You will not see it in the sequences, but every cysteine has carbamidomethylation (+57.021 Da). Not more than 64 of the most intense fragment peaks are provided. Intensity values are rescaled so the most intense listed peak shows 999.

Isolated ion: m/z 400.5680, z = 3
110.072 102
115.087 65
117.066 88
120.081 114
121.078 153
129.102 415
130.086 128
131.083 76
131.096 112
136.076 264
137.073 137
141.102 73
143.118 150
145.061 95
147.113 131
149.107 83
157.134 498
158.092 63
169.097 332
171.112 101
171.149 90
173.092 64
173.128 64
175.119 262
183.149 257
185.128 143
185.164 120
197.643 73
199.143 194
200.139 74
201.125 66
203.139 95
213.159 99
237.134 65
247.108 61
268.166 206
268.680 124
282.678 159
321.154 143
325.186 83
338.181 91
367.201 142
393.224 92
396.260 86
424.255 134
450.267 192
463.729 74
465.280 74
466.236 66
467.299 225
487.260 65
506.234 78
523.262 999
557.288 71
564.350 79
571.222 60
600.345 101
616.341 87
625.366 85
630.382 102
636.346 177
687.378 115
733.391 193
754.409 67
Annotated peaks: 175.119 (y1) | 338.181 (y2) | 466.236 (y4) | 523.262 (y5) | 636.346 (y6) | 733.391 (y7) | 367.201 (y7²⁺) | 200.139 (b2) | 467.299 (b5) | 564.350 (b6) | 282.678 (b6²⁺) | 158.092 (y1-NH3) | 321.154 (y2-NH3) | 506.234 (y5-NH3) | 450.267 (b5-NH3) | 600.345 (prec²⁺) | 268.166 (internal PAV) | 325.186 (internal PIGG) | 396.260 (internal KPAV) | 136.076 (immonium Y)
Top hit: AKPAVPIGGAYR - moderate, 80%; alternatively AKPAVPLGGAYR - very low, 15%
The sequence fits with Ile and with Leu.

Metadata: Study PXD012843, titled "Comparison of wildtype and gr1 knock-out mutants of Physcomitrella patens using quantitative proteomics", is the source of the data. Sample species: Physcomitrium patens. Sample details: material: protonema; treatment: low light; mixed genotypes: wild type background (plastid roGFP2 sensor line) and gr1 knockout. Peptides were generated by digestion with trypsin. Recorded with HCD fragmentation (instrument: Q Exactive).